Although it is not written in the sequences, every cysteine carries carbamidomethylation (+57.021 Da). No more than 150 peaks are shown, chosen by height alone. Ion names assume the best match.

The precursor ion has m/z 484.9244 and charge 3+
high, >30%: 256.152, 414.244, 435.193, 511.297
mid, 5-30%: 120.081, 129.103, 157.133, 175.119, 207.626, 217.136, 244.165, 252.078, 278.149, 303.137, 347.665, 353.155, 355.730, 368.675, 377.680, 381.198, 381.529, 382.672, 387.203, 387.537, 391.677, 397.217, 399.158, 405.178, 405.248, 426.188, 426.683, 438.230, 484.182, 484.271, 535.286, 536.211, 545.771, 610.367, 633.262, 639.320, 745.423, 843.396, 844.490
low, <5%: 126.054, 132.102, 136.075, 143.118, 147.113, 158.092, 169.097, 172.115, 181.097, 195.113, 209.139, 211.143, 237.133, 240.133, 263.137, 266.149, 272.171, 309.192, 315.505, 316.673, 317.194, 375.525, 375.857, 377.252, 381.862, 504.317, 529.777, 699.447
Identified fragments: 511.297 is y5+, 414.244 is y4+, 256.152 is y5++, 843.396 is b7+, 745.423 is b7-H3PO4+, 175.119 is y1+, 633.262 is b5+, 405.248 is internal PPPL, 438.230 is b4-H3PO4+, 610.367 is y6+, 844.490 is b8-H3PO4+, 207.626 is y4++, 535.286 is b5-H3PO4+, 397.217 is y4-NH3+, 536.211 is b4+, 504.317 is internal PPPLV, 317.194 is y3+, 316.673 is b6-H3PO4++, 240.133 is b2-H2O+, 195.113 is internal PP, 169.097 is internal PA, 158.092 is y1-NH3+, 211.143 is internal PL, 266.149 is internal PPA
Top candidate: KET[Phospho]PPPLVPPAAR, probability 0.99
Formula: C63H106N17O20P
Mass error: -1.6 ppm
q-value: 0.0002
Protein match: Methylosome protein WDR77 (WDR77, Q9BQA1)
Taxon: Homo sapiens

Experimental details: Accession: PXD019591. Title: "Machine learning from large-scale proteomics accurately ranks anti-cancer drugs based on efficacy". The sample is from Homo sapiens. Sample conditions: material: cancer cell line. The proteins underwent trypsin digestion. Spectra from Q Exactive Plus.